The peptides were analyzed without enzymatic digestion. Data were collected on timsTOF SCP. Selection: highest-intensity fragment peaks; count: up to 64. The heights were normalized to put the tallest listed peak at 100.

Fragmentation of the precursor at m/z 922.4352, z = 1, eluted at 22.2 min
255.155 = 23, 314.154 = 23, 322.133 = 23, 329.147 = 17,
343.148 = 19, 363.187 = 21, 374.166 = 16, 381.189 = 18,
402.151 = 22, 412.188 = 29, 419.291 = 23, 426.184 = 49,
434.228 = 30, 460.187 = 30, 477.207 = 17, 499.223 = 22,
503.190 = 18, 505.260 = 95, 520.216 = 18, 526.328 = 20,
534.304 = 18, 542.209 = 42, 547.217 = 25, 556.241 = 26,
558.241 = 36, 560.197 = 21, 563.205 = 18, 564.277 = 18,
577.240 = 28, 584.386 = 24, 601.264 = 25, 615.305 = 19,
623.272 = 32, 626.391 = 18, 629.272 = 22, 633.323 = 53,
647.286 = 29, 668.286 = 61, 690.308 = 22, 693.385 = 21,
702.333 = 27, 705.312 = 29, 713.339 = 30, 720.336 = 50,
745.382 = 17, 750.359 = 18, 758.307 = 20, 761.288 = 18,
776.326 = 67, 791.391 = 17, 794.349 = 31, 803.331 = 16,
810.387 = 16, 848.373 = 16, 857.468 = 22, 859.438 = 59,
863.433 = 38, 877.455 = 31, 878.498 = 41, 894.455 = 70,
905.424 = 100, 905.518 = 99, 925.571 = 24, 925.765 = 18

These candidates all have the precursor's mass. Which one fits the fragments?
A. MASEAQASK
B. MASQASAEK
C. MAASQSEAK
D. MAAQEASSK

The answer is B, MASQASAEK. b and y ions with a match: 4 for A, 7 for B, 5 for C and 3 for D.

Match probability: 99%
What each peak is:
374.166,int SQAS
434.228,y4+
505.260,y5+
558.241,b6-H2O+
615.305,y6-H2O+
629.272,b7-H2O+
633.323,y6+
647.286,b7+
702.333,y7-H2O+
720.336,y7+
758.307,b8-H2O+
776.326,b8+
791.391,y8+
905.424,parent-NH3+